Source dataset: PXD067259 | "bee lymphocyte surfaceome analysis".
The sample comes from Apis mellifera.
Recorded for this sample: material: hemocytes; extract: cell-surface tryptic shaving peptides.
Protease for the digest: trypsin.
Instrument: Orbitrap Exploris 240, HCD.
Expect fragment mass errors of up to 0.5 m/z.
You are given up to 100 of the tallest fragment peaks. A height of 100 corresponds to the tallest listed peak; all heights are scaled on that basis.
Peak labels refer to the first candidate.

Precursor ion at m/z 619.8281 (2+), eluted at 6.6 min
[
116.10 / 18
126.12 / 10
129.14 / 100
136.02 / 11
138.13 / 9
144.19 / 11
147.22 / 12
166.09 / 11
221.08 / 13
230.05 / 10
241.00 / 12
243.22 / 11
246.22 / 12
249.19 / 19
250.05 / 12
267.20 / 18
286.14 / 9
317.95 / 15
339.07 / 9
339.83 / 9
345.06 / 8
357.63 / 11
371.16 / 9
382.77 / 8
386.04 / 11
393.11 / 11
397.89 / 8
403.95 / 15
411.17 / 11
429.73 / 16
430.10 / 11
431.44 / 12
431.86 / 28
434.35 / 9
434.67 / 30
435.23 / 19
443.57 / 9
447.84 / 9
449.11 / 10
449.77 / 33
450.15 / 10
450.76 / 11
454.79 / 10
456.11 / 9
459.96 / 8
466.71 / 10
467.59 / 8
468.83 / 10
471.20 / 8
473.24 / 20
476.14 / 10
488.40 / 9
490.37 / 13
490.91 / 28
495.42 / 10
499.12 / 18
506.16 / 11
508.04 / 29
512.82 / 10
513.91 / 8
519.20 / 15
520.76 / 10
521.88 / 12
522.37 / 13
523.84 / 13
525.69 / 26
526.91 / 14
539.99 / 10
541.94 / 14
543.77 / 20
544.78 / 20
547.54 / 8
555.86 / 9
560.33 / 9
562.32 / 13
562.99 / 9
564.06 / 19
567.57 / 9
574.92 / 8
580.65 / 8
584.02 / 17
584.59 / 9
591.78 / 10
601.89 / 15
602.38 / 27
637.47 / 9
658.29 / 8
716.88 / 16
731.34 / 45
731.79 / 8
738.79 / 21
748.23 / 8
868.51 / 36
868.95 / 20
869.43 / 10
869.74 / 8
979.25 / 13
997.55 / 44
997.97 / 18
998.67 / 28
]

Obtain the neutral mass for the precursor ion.
In daltons, 1237.642, from (m/z − 1.00728) × 2.

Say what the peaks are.
y2 246.22, y4 473.24, y5 602.38, y6 731.34, y7 868.51, y8 997.55, b3 371.16, b5 637.47, b4-18 490.37

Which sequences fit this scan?
LKEHEEQVAR (confidence 99%)

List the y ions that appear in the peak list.
y2, y4, y5, y6, y7 and y8.

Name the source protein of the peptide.
Stress response protein NST1 isoform X1 (552651, A0A7M7GYZ8), residues 218 to 227 (other genes whose proteins hold it: 1).

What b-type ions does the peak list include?
b3 and b5.